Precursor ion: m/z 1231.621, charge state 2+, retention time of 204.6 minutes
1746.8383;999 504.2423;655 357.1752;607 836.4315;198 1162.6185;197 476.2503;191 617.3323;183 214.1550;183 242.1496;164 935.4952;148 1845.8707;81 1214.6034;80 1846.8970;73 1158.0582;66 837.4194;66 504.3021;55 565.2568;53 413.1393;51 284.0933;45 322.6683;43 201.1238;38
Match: [Carbamidomethyl]-ALDFIVPGEWDNLVGFENTIR
Match probability: 40%
Precursor neutral mass: 2461.227 Da
What each peak is:
1746.8383;999 [y15] 504.2423;655 [b4] 357.1752;607 [b3] 836.4315;198 [y7] 1162.6185;197 [y10] 476.2503;191 [a4] 617.3323;183 [b5] 214.1550;183 [a2] 242.1496;164 [b2] 935.4952;148 [y8] 1845.8707;81 [none] 1214.6034;80 [none] 1846.8970;73 [none] 1158.0582;66 [none] 837.4194;66 [none] 504.3021;55 [none] 565.2568;53 [none] 413.1393;51 [none] 284.0933;45 [none] 322.6683;43 [none] 201.1238;38 [none]

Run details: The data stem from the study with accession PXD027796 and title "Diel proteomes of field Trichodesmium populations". Sample details: organism: Trichodesmium; material: colonies of mixed morphology; setting: open ocean surface, subtropical Atlantic; extract: SDS protein extract, tryptic digest. Proteolysis: trypsin. Instrument | Q Exactive HF.